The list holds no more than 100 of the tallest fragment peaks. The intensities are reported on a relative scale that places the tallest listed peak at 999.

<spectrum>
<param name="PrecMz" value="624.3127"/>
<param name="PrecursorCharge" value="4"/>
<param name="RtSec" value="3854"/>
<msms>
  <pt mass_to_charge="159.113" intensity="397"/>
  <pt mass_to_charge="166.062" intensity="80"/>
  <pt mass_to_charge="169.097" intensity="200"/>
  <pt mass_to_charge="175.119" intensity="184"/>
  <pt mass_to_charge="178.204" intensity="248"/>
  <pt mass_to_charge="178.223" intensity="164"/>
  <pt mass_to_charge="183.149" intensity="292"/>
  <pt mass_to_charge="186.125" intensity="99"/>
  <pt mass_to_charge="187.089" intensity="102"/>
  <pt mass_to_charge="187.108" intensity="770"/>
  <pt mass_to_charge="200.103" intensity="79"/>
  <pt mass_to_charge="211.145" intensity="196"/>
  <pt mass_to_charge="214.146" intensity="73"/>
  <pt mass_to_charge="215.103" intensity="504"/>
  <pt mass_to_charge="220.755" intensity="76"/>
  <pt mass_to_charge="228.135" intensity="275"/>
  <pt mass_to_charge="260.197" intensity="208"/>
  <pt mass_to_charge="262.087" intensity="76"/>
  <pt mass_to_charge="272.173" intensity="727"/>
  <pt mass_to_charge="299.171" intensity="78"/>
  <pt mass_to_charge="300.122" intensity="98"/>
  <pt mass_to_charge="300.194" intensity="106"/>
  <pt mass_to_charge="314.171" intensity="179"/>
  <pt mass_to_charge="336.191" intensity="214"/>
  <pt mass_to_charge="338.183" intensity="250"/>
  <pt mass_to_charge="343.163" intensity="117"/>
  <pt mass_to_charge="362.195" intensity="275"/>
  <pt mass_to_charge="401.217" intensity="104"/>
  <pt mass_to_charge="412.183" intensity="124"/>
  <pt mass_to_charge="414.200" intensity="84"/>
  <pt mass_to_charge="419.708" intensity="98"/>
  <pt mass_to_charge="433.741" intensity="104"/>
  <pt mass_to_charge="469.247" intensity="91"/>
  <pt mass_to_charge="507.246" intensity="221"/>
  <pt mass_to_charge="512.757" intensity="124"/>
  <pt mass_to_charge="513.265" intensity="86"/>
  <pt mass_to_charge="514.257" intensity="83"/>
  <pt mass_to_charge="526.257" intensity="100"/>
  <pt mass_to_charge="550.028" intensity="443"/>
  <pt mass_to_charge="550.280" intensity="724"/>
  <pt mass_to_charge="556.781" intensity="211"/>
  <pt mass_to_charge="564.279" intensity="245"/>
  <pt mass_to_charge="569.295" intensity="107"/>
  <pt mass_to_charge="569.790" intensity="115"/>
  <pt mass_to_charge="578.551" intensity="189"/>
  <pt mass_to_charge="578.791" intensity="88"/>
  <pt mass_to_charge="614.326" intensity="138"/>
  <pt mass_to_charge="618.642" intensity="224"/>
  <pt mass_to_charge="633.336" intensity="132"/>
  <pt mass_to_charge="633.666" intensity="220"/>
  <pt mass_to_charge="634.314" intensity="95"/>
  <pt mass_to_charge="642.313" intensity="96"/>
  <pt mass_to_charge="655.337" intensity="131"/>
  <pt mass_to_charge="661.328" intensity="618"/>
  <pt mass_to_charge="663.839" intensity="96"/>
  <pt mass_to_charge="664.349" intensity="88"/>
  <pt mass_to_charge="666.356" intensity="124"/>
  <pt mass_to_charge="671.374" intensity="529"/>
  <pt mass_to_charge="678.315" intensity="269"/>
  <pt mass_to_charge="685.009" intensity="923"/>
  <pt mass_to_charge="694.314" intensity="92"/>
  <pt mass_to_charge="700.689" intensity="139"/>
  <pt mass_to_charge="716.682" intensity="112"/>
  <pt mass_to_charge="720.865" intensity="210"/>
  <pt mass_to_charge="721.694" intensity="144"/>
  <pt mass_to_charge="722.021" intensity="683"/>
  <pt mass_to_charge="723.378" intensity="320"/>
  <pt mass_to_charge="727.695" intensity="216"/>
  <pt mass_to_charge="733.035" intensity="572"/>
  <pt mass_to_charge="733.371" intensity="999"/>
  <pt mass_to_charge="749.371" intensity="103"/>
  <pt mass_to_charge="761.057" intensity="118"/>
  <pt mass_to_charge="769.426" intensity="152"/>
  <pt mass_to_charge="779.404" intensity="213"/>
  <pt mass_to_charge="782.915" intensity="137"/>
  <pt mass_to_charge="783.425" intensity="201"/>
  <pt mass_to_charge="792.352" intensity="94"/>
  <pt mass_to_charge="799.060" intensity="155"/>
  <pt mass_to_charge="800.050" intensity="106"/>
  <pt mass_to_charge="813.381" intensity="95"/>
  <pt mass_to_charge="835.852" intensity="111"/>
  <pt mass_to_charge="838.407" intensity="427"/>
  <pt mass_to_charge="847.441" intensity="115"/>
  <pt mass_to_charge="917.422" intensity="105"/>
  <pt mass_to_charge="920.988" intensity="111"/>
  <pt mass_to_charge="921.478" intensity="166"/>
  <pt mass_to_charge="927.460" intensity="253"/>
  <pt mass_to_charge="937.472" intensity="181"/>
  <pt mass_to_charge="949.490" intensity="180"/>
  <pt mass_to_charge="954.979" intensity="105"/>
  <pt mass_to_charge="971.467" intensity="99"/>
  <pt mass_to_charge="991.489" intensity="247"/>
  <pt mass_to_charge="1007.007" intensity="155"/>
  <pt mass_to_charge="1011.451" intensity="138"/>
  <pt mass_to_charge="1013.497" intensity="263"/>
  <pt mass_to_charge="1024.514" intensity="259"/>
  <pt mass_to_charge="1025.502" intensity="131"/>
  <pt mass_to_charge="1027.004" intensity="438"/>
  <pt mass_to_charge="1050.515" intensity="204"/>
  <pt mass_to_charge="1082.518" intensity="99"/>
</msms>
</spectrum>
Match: VDVQAGAC(cam)EGKLELSVDGAKEYR, very high, 99%
Modifications: carbamidomethylation on C8 | Formula: C105H172N30O38S | Calculated monoisotopic mass: 2493.2170 Da | Mass error: +1.9 ppm | Cleavages seen: 17 of 22 | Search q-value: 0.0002 | Neutral mass: 2493.222 Da | Order not shown by the fragments: G10-E13, A19-E21
Annotation: 175.119 [y1] | 187.108 [a2] | 200.103 [int AGA] | 215.103 [b2] | 299.171 [int VQA] | 300.194 [int LSV] | 314.171 [b3] | 338.183 [y2] | 343.163 [int DVQ] | 362.195 [y6^2] | 414.200 [int DVQA] | 419.708 [y7^2] | 469.247 [y8^2] | 512.757 [y9^2] | 513.265 [b5] | 569.295 [y10^2] | 618.642 [y16^3] | 642.313 [y17^3] | 661.328 [y18^3] | 666.356 [y5] | 685.009 [y19^3] | 723.378 [y6] | 727.695 [y20^3] | 782.915 [y14^2] | 799.060 [y22^3] | 838.407 [y7] | 847.441 [y15^2] | 927.460 [y16^2] | 937.472 [y8] | 991.489 [y18^2] | 1024.514 [y9] | 1027.004 [y19^2] | 1082.518 [y20-NH3^2]

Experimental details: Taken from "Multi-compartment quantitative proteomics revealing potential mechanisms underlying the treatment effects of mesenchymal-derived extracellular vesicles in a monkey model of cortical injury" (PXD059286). The material is from Macaca mulatta. Cleavage enzyme: trypsin. The instrument in this experiment was Orbitrap Fusion Lumos; ions were fragmented by HCD.